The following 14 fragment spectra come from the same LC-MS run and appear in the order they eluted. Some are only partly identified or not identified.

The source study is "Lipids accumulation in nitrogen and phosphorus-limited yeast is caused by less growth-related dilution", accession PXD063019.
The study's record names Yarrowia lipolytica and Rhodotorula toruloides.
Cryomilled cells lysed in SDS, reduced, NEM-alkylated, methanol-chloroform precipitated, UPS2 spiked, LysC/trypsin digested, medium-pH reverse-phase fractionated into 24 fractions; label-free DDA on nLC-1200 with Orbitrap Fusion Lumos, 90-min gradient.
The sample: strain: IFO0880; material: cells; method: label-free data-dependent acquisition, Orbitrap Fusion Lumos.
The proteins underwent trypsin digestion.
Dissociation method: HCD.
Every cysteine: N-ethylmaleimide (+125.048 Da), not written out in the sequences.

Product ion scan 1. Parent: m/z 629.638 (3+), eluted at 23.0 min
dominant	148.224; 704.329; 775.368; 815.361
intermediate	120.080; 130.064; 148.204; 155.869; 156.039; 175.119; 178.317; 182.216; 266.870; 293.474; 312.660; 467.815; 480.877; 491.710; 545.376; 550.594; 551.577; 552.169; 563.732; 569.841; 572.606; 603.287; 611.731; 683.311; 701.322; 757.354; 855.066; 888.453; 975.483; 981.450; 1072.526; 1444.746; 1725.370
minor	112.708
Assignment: RDPSSASNPSLATNDQAR
Match confidence: very strong
Organism: Rhodotorula toruloides
Labelled peaks: 175.119 y1; 491.710 b10-NH3^2+; 603.287 y5; 683.311 b7-H2O; 701.322 b7; 704.329 y6; 757.354 b15^2+; 775.368 y7; 815.361 b8; 888.453 y8; 975.483 y9; 981.450 b10-H2O; 1072.526 y10

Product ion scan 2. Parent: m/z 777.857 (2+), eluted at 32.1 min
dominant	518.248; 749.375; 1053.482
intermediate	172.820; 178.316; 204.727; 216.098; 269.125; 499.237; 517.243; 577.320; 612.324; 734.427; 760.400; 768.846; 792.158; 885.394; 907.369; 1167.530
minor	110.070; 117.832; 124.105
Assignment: QSATNPAPDYYAEK
Match confidence: strong
Labelled peaks: 216.098 b2; 269.125 b3-H2O; 518.248 y9-H2O^2+; 768.846 precursor-H2O^2+; 885.394 y7; 1053.482 y9; 1167.530 y10

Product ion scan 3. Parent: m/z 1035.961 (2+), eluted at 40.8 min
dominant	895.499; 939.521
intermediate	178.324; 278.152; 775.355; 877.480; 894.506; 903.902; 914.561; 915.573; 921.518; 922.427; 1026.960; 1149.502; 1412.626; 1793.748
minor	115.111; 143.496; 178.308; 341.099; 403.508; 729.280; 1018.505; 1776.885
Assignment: TYAGEHGGTFGAGGTSINDMK
Match confidence: strong
Organism: Rhodotorula toruloides
Labelled peaks: 278.152 y2; 775.355 y16^2+; 903.902 y19^2+; 922.427 y9; 1026.960 precursor-H2O^2+; 1149.502 b12; 1412.626 y15; 1793.748 b19

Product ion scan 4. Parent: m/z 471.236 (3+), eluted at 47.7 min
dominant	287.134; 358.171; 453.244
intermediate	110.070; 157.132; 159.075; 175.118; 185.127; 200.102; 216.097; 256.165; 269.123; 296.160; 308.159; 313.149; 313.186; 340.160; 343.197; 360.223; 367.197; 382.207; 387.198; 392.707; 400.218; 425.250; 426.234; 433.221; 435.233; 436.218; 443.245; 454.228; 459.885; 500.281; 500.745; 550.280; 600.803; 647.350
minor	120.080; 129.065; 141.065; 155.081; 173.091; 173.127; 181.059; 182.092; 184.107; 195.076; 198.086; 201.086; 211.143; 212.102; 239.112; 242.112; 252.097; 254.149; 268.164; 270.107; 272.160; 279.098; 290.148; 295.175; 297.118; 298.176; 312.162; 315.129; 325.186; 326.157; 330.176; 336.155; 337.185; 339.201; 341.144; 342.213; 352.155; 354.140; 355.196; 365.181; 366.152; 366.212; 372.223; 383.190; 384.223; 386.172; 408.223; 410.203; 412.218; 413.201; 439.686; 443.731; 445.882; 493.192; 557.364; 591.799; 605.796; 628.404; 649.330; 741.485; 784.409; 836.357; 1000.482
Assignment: NPTVDTHFLPDR
Match confidence: very strong
Labelled peaks: 110.070 imm. H; 120.080 imm. F; 175.118 y1; 184.107 a2; 195.076 b2-NH3; 212.102 b2; 290.148 y2; 298.176 int(PTV); 313.149 b3; 354.140 int(DTH); 384.223 a4; 387.198 y3; 392.707 y6^2+; 412.218 b4; 413.201 int(PTVD); 433.221 y11^3+; 500.281 y4; 500.745 y8^2+; 550.280 y9^2+; 591.799 y10-H2O^2+; 600.803 y10^2+; 647.350 y5; 649.330 y11^2+; 784.409 y6; 1000.482 y8

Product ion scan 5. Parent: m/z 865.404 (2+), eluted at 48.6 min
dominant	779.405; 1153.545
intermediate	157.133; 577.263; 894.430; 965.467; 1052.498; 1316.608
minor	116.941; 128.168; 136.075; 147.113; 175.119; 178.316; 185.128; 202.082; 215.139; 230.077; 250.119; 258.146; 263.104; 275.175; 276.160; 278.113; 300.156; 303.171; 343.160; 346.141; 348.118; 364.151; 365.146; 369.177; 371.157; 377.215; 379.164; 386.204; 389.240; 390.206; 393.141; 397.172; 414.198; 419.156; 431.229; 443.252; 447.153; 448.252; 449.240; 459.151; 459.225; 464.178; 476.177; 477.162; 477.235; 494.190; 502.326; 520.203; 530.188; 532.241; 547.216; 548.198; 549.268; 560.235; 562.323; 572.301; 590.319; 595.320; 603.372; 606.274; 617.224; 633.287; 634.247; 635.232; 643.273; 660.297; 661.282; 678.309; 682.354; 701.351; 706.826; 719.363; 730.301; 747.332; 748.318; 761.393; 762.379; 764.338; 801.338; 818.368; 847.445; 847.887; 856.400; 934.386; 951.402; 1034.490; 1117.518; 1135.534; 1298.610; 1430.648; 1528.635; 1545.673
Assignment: AIDNYTSADPSFATTR
Match confidence: very strong
Labelled peaks: 136.075 imm. Y; 157.133 a2; 175.119 y1; 185.128 b2; 202.082 int(DN-CO); 230.077 int(DN); 250.119 int(NY-CO); 278.113 int(NY); 300.156 b3; 343.160 int(IDN); 371.157 int(SADP); 377.215 y3; 379.164 int(NYT); 386.204 a4; 393.141 int(DNY); 397.172 b4-NH3; 414.198 b4; 431.229 y4-NH3; 448.252 y4; 494.190 int(DNYT); 549.268 a5; 560.235 b5-NH3; 577.263 b5; 595.320 y5; 660.297 b6-H2O; 661.282 b6-NH3; 678.309 b6; 682.354 y6; 706.826 y13-H2O^2+; 747.332 b7-H2O; 748.318 b7-NH3; 761.393 y7-H2O; 762.379 y7-NH3; 764.338 y14-H2O^2+; 779.405 y7; 818.368 b8-H2O; 856.400 precursor-H2O^2+; 894.430 y8; 934.386 b9-NH3; 951.402 b9; 965.467 y9; 1034.490 y10-H2O; 1052.498 y10; 1135.534 y11-H2O; 1153.545 y11; 1298.610 y12-H2O; 1316.608 y12; 1430.648 y13; 1545.673 y14

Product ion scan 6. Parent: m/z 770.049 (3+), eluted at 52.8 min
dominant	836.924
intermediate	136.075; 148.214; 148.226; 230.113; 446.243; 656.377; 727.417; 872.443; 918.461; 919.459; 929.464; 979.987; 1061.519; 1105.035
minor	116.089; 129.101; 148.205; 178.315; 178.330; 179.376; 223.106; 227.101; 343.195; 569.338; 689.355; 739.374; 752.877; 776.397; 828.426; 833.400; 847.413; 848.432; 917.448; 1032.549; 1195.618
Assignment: VSYTNAPAAAYRPTYSFTTAR
Match confidence: strong
Labelled peaks: 136.075 imm. Y; 752.877 y13^2+; 836.924 y15^2+; 872.443 y16^2+; 929.464 y17^2+; 979.987 y18^2+; 1061.519 y19^2+; 1105.035 y20^2+

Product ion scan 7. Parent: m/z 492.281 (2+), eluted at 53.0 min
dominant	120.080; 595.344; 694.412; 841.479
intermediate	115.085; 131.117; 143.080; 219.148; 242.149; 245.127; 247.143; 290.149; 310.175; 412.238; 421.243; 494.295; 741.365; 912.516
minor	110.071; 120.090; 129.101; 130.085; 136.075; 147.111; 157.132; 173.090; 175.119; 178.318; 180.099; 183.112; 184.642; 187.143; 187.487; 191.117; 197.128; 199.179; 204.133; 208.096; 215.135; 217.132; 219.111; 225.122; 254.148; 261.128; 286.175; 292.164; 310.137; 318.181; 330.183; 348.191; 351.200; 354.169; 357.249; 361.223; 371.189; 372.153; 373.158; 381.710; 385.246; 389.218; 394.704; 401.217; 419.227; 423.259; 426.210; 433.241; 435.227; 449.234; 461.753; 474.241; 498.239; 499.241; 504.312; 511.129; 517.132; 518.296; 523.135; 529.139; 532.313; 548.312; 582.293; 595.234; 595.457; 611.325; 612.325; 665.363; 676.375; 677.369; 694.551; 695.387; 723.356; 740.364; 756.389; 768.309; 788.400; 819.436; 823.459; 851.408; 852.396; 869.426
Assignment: AAFVTAIYK
Match confidence: very strong
Labelled peaks: 115.085 a2; 120.080 imm. F; 129.101 y1-H2O; 130.085 y1-NH3; 136.075 imm. Y; 143.080 b2; 147.111 y1; 173.090 int(TA); 191.117 int(AF-CO); 219.111 int(AF); 219.148 int(FV-CO); 247.143 int(FV); 286.175 int(TAI); 290.149 b3; 292.164 y2-H2O; 310.175 y2; 318.181 int(AFV); 348.191 int(FVT); 361.223 a4; 385.246 int(VTAI); 389.218 b4; 412.238 y7-H2O^2+; 419.227 int(AFVT); 421.243 y7^2+; 423.259 y3; 449.234 int(TAIY); 494.295 y4; 595.344 y5; 694.412 y6; 819.436 b8-H2O; 841.479 y7; 912.516 y8
Probable co-eluting peptide: LQELM[+15.9949]FGK [z=2] - 204.133 y2; 242.149 b2; 351.200 y3; 371.189 b3; 498.239 y4; 740.364 y6

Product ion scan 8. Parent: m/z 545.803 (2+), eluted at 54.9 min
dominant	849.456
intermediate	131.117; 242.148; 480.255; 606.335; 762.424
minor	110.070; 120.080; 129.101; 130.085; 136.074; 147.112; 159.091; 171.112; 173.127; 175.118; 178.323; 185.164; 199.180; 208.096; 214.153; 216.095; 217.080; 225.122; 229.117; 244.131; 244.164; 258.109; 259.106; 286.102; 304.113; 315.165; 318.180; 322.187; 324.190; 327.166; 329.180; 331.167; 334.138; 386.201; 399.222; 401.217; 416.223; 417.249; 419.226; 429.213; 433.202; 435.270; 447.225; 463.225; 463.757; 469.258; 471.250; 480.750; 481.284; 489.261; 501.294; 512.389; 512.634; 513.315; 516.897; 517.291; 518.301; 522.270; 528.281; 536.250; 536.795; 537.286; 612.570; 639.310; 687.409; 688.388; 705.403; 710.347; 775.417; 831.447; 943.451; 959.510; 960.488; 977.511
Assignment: IQSGVGNLFR
Match confidence: very strong
Labelled peaks: 120.080 imm. F; 175.118 y1; 214.153 a2; 216.095 int(QS); 225.122 b2-NH3; 242.148 b2; 244.131 int(SGV); 322.187 y2; 329.180 b3; 386.201 b4; 416.223 y8-H2O^2+; 435.270 y3; 480.255 y9-H2O^2+; 480.750 y9-NH3^2+; 489.261 y9^2+; 536.795 precursor-H2O^2+; 537.286 precursor-NH3^2+; 606.335 y5; 639.310 b7-NH3; 705.403 y6; 762.424 y7; 831.447 y8-H2O; 849.456 y8; 959.510 y9-H2O; 960.488 y9-NH3; 977.511 y9

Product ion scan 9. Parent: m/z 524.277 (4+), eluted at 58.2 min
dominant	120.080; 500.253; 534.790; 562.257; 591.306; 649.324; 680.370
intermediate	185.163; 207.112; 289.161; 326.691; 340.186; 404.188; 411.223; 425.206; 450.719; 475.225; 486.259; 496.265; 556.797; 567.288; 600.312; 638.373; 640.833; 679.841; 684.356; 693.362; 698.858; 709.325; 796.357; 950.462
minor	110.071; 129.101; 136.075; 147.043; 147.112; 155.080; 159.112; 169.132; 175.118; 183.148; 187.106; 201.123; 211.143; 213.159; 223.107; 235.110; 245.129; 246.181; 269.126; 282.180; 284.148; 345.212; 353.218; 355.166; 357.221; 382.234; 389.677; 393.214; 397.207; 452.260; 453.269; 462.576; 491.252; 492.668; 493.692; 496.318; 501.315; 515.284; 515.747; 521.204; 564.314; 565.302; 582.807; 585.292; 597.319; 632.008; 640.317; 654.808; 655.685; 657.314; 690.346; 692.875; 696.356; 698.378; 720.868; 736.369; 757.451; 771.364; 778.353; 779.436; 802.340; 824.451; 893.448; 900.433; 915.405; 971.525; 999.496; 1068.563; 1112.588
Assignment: EAIRDIVNDPFWHRPTK
Match confidence: very strong
Labelled peaks: 110.071 imm. H; 120.080 imm. F; 129.101 y1-H2O; 147.112 y1; 284.148 b5-H2O^2+; 345.212 y3; 452.260 b4-H2O; 486.259 y7^2+; 501.315 y4; 534.790 y8^2+; 567.288 b5-H2O; 585.292 b5; 632.008 y15^3+; 638.373 y5; 640.317 y10-H2O^2+; 649.324 y10^2+; 655.685 y16^3+; 680.370 b6-H2O; 690.346 y11-NH3^2+; 698.378 b6; 698.858 y11^2+; 779.436 b7-H2O; 824.451 y6; 971.525 y7; 1068.563 y8

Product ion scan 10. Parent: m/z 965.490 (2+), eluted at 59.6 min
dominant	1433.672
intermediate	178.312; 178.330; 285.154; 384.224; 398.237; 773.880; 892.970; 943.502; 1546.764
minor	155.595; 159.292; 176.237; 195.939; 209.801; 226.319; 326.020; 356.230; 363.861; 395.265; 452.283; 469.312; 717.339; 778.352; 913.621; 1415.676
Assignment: GVGAVLPTTADAVTAETNDK
Match confidence: weak
Labelled peaks: 285.154 b4; 356.230 a5; 384.224 b5; 717.339 y14^2+; 773.880 y15^2+; 778.352 y7; 1415.676 y14-H2O; 1433.672 y14; 1546.764 y15

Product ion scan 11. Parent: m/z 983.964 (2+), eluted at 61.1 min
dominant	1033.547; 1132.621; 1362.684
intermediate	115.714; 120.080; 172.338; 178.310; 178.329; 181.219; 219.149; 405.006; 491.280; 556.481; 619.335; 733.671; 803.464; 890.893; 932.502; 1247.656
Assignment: VFDNEDDVTEAIQSGSIK
Match confidence: strong
Labelled peaks: 120.080 imm. F; 219.149 a2; 491.280 y5; 619.335 y6; 803.464 y8; 932.502 y9; 1033.547 y10; 1132.621 y11; 1247.656 y12; 1362.684 y13

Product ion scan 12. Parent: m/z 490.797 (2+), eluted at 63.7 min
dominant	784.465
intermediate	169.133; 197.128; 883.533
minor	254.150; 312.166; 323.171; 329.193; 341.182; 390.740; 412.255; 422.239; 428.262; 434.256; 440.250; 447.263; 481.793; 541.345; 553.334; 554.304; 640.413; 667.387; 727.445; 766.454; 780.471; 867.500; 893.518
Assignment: TPLQVPGLR
Match confidence: weak
Labelled peaks: 412.255 a4; 422.239 b4-H2O; 440.250 b4; 481.793 precursor-H2O^2+; 541.345 y5

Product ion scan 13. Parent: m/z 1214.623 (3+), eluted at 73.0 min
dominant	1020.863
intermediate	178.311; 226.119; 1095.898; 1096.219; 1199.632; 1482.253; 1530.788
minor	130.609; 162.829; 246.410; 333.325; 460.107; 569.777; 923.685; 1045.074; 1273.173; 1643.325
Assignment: EGGLPQPPASYFPPDASTSTPRPATPTPAAPLTPVR
Match confidence: weak
Labelled peaks: 1045.074 y21^2+; 1199.632 y24^2+; 1273.173 y25^2+; 1482.253 y29^2+; 1530.788 y30^2+; 1643.325 y32^2+

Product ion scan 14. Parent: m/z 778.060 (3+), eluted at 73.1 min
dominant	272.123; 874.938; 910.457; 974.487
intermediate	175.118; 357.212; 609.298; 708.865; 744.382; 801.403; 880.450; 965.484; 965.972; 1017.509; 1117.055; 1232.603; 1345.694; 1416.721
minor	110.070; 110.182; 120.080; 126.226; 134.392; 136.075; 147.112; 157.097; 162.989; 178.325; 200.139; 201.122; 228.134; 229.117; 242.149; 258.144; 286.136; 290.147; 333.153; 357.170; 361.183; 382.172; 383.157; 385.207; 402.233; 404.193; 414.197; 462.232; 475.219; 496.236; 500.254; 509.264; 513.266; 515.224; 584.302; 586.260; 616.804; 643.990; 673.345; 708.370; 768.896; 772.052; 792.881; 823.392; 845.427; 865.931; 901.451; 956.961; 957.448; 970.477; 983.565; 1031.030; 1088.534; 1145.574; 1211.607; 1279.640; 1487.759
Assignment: VGDIQAFNAALSQHTAVFTADR
Match confidence: very strong
Labelled peaks: 110.070 imm. H; 120.080 imm. F; 157.097 b2; 175.118 y1; 201.122 int(LS); 229.117 int(DI); 242.149 int(IQ); 272.123 b3; 290.147 y2; 333.153 int(AFN); 357.212 a4; 361.183 y3; 385.207 b4; 404.193 int(AFNA); 414.197 int(GDIQ); 462.232 y4; 496.236 b5-NH3; 500.254 y9-H2O^2+; 509.264 y9^2+; 513.266 b5; 584.302 b6; 609.298 y5; 616.804 y11^2+; 673.345 y12^2+; 708.370 y6; 708.865 y13^2+; 744.382 y14^2+; 772.052 precursor-H2O^3+; 801.403 y15^2+; 865.931 y16-H2O^2+; 874.938 y16^2+; 880.450 y8; 901.451 y17-H2O^2+; 910.457 y17^2+; 965.484 y18-H2O^2+; 965.972 y18-NH3^2+; 974.487 y18^2+; 1017.509 y9; 1031.030 y19^2+; 1088.534 y20^2+; 1117.055 y21^2+; 1145.574 y10; 1232.603 y11; 1345.694 y12; 1416.721 y13; 1487.759 y14